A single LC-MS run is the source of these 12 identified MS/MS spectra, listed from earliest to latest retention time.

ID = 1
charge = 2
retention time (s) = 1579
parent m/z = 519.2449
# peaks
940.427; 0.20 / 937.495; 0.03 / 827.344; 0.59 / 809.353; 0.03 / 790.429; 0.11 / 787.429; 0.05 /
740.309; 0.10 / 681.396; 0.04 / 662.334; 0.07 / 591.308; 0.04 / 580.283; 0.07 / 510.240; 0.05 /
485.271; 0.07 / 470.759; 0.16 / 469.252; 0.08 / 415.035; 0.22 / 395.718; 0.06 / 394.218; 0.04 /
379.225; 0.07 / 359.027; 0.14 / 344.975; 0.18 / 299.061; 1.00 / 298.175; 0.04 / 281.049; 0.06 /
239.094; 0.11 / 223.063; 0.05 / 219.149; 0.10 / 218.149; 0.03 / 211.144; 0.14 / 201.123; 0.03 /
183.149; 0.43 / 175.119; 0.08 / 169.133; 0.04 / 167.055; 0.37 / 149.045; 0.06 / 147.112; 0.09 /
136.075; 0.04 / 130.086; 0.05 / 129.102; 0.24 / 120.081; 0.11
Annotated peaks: 175.12: y1+ | 580.28: y5+ | 740.31: y6+ | 827.34: y7+ | 940.43: y8+ | 211.14: b2+ | 298.18: b3+ | 183.15: a2+ | 510.24: precursor-H2O++ | 136.08: immonium Y
Possible sequences:
1. PLSC(+57.02)GNYAR	confident
Precursor mass error: -0.7 ppm
Bond coverage: 5 of 8
Neutral mass: 1036.475 Da

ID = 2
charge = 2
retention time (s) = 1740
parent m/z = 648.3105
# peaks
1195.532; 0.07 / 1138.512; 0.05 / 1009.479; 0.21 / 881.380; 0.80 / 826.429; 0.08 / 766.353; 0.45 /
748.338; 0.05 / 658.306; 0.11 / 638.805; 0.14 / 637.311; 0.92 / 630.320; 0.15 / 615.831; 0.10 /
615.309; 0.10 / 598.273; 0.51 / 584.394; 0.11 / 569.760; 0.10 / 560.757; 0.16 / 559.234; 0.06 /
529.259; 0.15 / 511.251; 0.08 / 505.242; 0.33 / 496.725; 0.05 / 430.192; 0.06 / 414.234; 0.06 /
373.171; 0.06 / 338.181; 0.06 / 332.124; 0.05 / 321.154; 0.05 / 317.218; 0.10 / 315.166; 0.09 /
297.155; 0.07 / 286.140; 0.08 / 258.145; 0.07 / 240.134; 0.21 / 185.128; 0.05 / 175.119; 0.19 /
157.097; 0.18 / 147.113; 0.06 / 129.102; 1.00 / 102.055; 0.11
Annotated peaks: 175.12: y1+ | 338.18: y2+ | 637.31: y5+ | 766.35: y6+ | 881.38: y7+ | 1009.48: y8+ | 505.24: y8++ | 1138.51: y9+ | 569.76: y9++ | 1195.53: y10+ | 598.27: y10++ | 157.10: b2+ | 286.14: b3+ | 414.23: b4+ | 529.26: b5+ | 658.31: b6+ | 560.76: b10++ | 321.15: y2-NH3+ | 748.34: y6-H2O+ | 496.73: y8-NH3++ | 511.25: b5-H2O+ | 129.10: a2+ | 258.15: a3+ | 638.81: precursor-H2O++ | 297.16: int. GEK-H2O | 315.17: int. GEK | 373.17: int. EKD | 430.19: int. GEKD | 102.06: immonium E
Possible sequences:
1. VGEKDEPAMYR picked at isotope +1	confident
Bond coverage: 8 of 10
Neutral mass: 1294.606 Da (M+1 peak)

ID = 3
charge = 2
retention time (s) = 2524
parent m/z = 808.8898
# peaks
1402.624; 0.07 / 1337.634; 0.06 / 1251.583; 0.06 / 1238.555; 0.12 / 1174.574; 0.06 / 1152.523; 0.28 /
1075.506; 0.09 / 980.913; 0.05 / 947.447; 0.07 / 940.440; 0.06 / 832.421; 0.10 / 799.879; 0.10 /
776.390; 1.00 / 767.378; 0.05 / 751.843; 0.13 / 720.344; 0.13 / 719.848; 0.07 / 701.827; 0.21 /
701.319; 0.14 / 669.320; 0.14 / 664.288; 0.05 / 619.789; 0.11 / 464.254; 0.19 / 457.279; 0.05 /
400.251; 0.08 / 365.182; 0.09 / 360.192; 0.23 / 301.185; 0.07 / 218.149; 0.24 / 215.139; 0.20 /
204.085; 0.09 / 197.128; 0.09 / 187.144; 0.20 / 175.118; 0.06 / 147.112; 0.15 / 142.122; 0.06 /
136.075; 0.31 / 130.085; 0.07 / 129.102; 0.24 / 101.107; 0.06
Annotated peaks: 147.11: y1+ | 218.15: y2+ | 365.18: y3+ | 464.25: y4+ | 832.42: y7+ | 947.45: y8+ | 1075.51: y9+ | 1238.56: y10+ | 619.79: y10++ | 701.32: y11++ | 751.84: y12++ | 215.14: b2+ | 669.32: b5+ | 940.44: b7+ | 1152.52: b9+ | 1251.58: b10+ | 129.10: y1-H2O+ | 130.09: y1-NH3+ | 301.19: y3-CH4SO+ | 400.25: y4-CH4SO+ | 1174.57: y10-CH4SO+ | 1337.63: y11-CH4SO+ | 719.85: y12-CH4SO++ | 197.13: b2-H2O+ | 360.19: b3-H2O+ | 187.14: a2+ | 776.39: precursor-CH4SO++ | 799.88: precursor-NH3++ | 101.11: immonium K | 136.08: immonium Y | 701.83: y11++ isotope | 720.34: y12-CH4SO++ isotope
Possible sequences:
1. ITYYQDRPDVM(+15.99)AK picked at isotope +1	probable
Bond coverage: 11 of 12
Neutral mass: 1615.765 Da (M+1 peak)

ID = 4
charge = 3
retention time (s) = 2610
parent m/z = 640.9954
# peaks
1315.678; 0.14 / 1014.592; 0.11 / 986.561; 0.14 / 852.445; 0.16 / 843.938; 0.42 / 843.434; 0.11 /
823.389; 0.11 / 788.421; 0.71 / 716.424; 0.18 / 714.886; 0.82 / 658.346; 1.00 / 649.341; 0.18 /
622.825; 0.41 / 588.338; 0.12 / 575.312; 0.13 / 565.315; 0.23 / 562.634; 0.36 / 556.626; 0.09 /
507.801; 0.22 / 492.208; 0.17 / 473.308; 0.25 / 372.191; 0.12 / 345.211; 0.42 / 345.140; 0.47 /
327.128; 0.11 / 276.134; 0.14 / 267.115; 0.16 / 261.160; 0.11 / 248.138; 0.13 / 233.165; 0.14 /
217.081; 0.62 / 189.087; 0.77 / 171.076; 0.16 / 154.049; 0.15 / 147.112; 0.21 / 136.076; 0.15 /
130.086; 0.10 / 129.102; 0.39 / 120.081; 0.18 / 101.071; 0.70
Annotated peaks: 147.11: y1+ | 345.21: y3+ | 473.31: y4+ | 588.34: y5+ | 716.42: y6+ | 1014.59: y9+ | 507.80: y9++ | 565.32: y10++ | 622.83: y11++ | 1315.68: y12+ | 658.35: y12++ | 714.89: y13++ | 788.42: y14++ | 852.45: y15++ | 217.08: b2+ | 345.14: b3+ | 492.21: b4+ | 129.10: y1-H2O+ | 130.09: y1-NH3+ | 649.34: y12-H2O++ | 843.43: y15-H2O++ | 843.94: y15-NH3++ | 327.13: b3-H2O+ | 189.09: a2+ | 233.17: int. FL-CO | 248.14: int. QF-CO | 261.16: int. FL | 276.13: int. QF | 101.07: immonium Q | 120.08: immonium F
Possible sequences:
1. SEQFLADDGQIKDKPTK picked at isotope +1	confident
Bond coverage: 12 of 16
Neutral mass: 1919.964 Da (M+1 peak)

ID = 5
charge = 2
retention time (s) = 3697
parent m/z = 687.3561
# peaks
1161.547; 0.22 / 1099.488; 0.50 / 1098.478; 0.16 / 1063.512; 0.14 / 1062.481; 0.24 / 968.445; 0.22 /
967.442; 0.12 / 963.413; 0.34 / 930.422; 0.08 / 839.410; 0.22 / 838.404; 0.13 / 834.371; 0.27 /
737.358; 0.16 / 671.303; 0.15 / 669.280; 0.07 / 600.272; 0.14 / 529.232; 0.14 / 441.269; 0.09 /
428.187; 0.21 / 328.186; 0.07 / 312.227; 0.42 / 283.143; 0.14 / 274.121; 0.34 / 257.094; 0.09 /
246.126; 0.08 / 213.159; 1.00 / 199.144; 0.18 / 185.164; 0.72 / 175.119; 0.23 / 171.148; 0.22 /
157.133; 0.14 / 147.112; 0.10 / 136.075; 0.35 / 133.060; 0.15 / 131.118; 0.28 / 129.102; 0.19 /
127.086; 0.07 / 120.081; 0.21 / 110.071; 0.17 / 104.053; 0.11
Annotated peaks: 133.06: y1+ | 428.19: y4+ | 529.23: y5+ | 600.27: y6+ | 671.30: y7+ | 834.37: y8+ | 963.41: y9+ | 1062.48: y10+ | 1161.55: y11+ | 213.16: b2+ | 312.23: b3+ | 185.16: a2+ | 171.15: int. VV-CO | 199.14: int. VV | 328.19: int. VVE | 110.07: immonium H | 136.08: immonium Y
Possible sequences:
1. LVVVEYAATHSAN	confident
Precursor mass error: -0.8 ppm
Bond coverage: 9 of 12
Neutral mass: 1372.698 Da

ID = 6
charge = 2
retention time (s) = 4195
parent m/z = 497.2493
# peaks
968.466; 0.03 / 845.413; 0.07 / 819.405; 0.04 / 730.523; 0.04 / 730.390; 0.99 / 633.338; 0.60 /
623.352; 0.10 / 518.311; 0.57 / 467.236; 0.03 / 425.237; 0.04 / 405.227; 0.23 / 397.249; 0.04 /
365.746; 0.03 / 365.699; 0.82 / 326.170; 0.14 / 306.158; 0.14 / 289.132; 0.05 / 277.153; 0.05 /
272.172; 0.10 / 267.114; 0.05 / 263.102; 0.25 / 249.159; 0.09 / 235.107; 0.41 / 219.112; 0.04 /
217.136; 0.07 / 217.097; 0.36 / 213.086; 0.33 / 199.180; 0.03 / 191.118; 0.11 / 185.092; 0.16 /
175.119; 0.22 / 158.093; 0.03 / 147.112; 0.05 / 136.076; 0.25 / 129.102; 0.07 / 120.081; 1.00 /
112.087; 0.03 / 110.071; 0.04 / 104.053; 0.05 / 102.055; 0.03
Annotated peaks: 175.12: y1+ | 306.16: y2+ | 405.23: y3+ | 518.31: y4+ | 633.34: y5+ | 730.39: y6+ | 365.70: y6++ | 845.41: y7+ | 263.10: b2+ | 158.09: y1-NH3+ | 289.13: y2-NH3+ | 235.11: a2+ | 185.09: int. DP-CO | 213.09: int. DP | 326.17: int. PDL | 425.24: int. PDLV | 104.05: immonium M | 112.09: immonium R-NH3 | 120.08: immonium F
Possible sequences:
1. FDPDLVMR picked at isotope +1	confident
Bond coverage: 7 of 7
Neutral mass: 992.484 Da (M+1 peak)

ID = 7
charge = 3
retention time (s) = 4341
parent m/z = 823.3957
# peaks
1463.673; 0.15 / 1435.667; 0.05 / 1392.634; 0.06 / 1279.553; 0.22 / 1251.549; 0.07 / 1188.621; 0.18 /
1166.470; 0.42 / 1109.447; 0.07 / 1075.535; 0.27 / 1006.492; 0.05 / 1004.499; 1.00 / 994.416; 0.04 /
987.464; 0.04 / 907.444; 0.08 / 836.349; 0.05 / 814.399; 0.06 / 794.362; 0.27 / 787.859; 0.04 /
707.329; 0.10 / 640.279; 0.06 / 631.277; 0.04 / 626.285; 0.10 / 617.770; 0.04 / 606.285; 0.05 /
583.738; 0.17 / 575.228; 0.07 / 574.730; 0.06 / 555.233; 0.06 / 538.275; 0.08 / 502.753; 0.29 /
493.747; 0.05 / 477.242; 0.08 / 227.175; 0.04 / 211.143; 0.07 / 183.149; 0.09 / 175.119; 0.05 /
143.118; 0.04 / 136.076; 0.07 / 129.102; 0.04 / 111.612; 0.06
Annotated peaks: 175.12: y1+ | 477.24: y4+ | 606.29: y5+ | 707.33: y6+ | 794.36: y7+ | 907.44: y8+ | 1004.50: y9+ | 502.75: y9++ | 1075.54: y10+ | 538.28: y10++ | 1188.62: y11+ | 836.35: b7+ | 994.42: b9+ | 1109.45: b10+ | 555.23: b10++ | 1166.47: b11+ | 583.74: b11++ | 1279.55: b12+ | 640.28: b12++ | 1392.63: b13+ | 1463.67: b14+ | 987.46: y9-NH3+ | 493.75: y9-H2O++ | 574.73: b11-H2O++ | 575.23: b11-NH3++ | 631.28: b12-H2O++ | 183.15: int. PL-CO | 211.14: int. PL | 227.18: int. IL | 136.08: immonium Y
Possible sequences:
1. SAYRDENSADGILAPLSTESQSR picked at isotope +1	confident
Bond coverage: 13 of 22
Neutral mass: 2467.165 Da (M+1 peak)

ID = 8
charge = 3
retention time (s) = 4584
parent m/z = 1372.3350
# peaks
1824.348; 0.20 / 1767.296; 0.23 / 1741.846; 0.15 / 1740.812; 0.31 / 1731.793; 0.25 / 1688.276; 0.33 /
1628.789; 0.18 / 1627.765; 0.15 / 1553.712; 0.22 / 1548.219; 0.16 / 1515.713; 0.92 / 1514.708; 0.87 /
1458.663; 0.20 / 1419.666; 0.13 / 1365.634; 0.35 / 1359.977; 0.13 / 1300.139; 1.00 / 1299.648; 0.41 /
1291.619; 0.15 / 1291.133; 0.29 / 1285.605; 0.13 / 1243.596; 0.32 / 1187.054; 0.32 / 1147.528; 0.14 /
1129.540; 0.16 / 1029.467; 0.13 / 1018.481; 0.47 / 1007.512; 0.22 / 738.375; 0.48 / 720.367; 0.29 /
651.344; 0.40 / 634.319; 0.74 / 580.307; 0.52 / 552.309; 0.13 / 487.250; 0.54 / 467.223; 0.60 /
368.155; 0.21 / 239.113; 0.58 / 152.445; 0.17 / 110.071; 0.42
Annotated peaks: 487.25: y4+ | 634.32: y5+ | 1018.48: y9+ | 1147.53: y10+ | 1514.71: y14+ | 1627.77: y15+ | 1553.71: y28++ | 1688.28: y31++ | 1731.79: y32++ | 239.11: b2+ | 368.16: b3+ | 467.22: b4+ | 580.31: b5+ | 651.34: b6+ | 738.38: b7+ | 1007.51: b10+ | 1029.47: b19++ | 1129.54: b21++ | 1187.05: b22++ | 1243.60: b23++ | 1300.14: b24++ | 1419.67: b27++ | 1548.22: b29++ | 720.37: b7-H2O+ | 1291.13: b24-H2O++ | 1291.62: b24-NH3++ | 552.31: a5+ | 1365.63: precursor-H2O+++ | 110.07: immonium H | 1515.71: y14+ isotope
Possible sequences:
1. HTEVIASPATPAEQ(+0.98)HDEKDTVDILPAAQEPTADFPQDK picked at isotope +2	probable
Bond coverage: 17 of 37
Neutral mass: 4113.983 Da (M+2 peak)

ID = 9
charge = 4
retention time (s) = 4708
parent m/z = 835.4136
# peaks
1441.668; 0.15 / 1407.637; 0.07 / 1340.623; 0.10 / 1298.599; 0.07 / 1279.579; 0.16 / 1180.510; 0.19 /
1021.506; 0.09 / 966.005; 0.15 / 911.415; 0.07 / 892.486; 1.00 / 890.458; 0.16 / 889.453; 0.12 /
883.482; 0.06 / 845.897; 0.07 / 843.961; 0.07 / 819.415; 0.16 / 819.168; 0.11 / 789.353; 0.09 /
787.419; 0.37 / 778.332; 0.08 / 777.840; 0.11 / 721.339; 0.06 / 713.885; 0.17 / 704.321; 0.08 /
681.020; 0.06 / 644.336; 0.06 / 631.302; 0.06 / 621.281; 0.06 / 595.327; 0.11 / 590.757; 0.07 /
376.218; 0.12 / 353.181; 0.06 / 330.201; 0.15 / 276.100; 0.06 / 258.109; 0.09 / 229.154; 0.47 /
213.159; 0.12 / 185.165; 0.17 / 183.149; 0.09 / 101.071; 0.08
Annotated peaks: 376.22: y4+ | 713.89: y15++ | 787.42: y16++ | 843.96: y17++ | 892.49: y18++ | 595.33: y18+++ | 966.01: y19++ | 644.34: y19+++ | 213.16: b2+ | 1180.51: b10+ | 590.76: b10++ | 1279.58: b11+ | 1407.64: b12+ | 704.32: b12++ | 777.84: b13++ | 883.48: y18-H2O++ | 185.17: a2+ | 819.17: precursor-CH4SO++++ | 276.10: int. QM(+15.99) | 101.07: immonium Q | 819.42: precursor-CH4SO++++ isotope
Possible sequences:
1. IVEENHVDDEVQM(+15.99)PLFGGRPVIGVEADGTAK picked at isotope +1	probable
Bond coverage: 9 of 30
Neutral mass: 3337.625 Da (M+1 peak)

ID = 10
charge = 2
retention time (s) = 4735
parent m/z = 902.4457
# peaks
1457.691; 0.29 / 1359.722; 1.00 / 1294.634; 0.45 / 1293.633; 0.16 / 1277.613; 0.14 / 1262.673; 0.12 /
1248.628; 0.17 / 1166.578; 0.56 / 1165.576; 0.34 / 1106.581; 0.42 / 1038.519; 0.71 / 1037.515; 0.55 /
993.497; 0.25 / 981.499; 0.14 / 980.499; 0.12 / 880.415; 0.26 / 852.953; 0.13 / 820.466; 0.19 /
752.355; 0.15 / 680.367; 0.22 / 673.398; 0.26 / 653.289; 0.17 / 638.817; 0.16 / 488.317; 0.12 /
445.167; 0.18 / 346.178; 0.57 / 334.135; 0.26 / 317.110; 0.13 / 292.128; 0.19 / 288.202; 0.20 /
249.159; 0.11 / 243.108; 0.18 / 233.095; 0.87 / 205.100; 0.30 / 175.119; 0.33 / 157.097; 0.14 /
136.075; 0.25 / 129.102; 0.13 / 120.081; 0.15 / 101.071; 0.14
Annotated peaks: 175.12: y1+ | 288.20: y2+ | 488.32: y4+ | 673.40: y7+ | 820.47: y8+ | 980.50: y9+ | 1037.52: y10+ | 1165.58: y11+ | 1293.63: y12+ | 233.10: b2+ | 346.18: b3+ | 205.10: a2+ | 292.13: int. YQ | 101.07: immonium Q | 120.08: immonium F | 136.08: immonium Y | 981.50: y9+ isotope | 1038.52: y10+ isotope | 1166.58: y11+ isotope | 1294.63: y12+ isotope
Possible sequences:
1. TMLYQQGC(+57.02)FGGATVLR picked at isotope +2	confident
Bond coverage: 11 of 15
Neutral mass: 1802.877 Da (M+2 peak)

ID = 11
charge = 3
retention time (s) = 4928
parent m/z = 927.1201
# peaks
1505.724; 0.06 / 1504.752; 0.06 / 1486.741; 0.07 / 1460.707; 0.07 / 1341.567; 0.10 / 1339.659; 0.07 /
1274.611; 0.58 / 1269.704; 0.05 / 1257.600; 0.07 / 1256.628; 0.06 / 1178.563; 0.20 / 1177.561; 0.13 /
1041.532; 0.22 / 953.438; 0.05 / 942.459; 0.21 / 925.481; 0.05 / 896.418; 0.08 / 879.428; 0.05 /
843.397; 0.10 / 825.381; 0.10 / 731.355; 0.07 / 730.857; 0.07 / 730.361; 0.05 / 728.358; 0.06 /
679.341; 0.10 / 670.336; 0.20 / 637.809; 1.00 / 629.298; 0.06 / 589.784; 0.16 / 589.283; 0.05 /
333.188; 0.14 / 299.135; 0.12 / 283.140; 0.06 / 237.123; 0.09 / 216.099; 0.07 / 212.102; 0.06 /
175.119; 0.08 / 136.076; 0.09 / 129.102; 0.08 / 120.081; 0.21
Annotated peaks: 175.12: y1+ | 333.19: y3+ | 879.43: y8+ | 1177.56: y11+ | 589.28: y11++ | 1274.61: y12+ | 637.81: y12++ | 843.40: b8+ | 942.46: b9+ | 1041.53: b10+ | 1256.63: b12+ | 679.34: b13++ | 1504.75: b14+ | 216.10: y4-NH3++ | 629.30: y12-NH3++ | 825.38: b8-H2O+ | 1339.66: b13-H2O+ | 670.34: b13-H2O++ | 1486.74: b14-H2O+ | 299.14: int. PSN | 120.08: immonium F | 589.78: y11++ isotope | 1178.56: y11+ isotope
Possible sequences:
1. VTTAHAFDVVTNTFPPSNGQFVDTGR picked at isotope +1	probable
Bond coverage: 10 of 25
Neutral mass: 2778.338 Da (M+1 peak)

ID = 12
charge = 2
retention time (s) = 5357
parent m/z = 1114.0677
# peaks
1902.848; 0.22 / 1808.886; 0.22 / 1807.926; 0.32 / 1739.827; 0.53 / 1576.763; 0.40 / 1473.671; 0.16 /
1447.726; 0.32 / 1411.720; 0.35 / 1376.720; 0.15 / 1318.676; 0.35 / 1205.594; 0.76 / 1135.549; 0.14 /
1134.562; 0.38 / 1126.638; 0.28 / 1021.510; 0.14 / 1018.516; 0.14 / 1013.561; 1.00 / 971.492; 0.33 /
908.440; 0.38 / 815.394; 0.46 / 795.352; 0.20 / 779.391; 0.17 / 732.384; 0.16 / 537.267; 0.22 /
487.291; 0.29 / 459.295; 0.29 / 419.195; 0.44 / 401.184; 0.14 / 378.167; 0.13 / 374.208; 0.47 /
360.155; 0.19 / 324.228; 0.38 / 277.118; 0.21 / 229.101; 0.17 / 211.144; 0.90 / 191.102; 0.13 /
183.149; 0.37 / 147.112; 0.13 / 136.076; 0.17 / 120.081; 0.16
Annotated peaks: 191.10: y2+ | 419.20: y4+ | 815.39: y8+ | 971.49: y9+ | 1134.56: y10+ | 1205.59: y11+ | 1318.68: y12+ | 1447.73: y13+ | 1576.76: y14+ | 1739.83: y15+ | 211.14: b2+ | 324.23: b3+ | 487.29: b4+ | 779.39: b6+ | 908.44: b7+ | 1021.51: b8+ | 1411.72: b11+ | 1807.93: b15+ | 1018.52: b17++ | 401.18: y4-H2O+ | 183.15: a2+ | 459.30: a4+ | 229.10: int. PM | 374.21: int. PLY | 537.27: int. PLYY | 795.35: int. PLYYEE | 136.08: immonium Y
Possible sequences:
1. LPLYYEEIAYRPGLEPMTA picked at isotope +1	confident
Bond coverage: 12 of 18
Neutral mass: 2226.121 Da (M+1 peak)

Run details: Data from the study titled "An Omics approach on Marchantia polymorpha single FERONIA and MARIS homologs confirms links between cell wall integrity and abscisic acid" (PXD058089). Sample origin: Marchantia polymorpha. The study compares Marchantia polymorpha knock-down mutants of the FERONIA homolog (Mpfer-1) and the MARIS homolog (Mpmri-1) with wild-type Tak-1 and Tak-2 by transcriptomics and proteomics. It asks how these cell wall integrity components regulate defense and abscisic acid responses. The sample: run type: fraction series; material: thallus with rhizoids; pooled conditions: Tak-1, Tak-2, Mpfer-1, Mpmri-1; extract: strong cation exchange fractionation; fraction: SCX fraction 7. The protease used was trypsin. Instrument: Q Exactive Plus; fragmentation: HCD.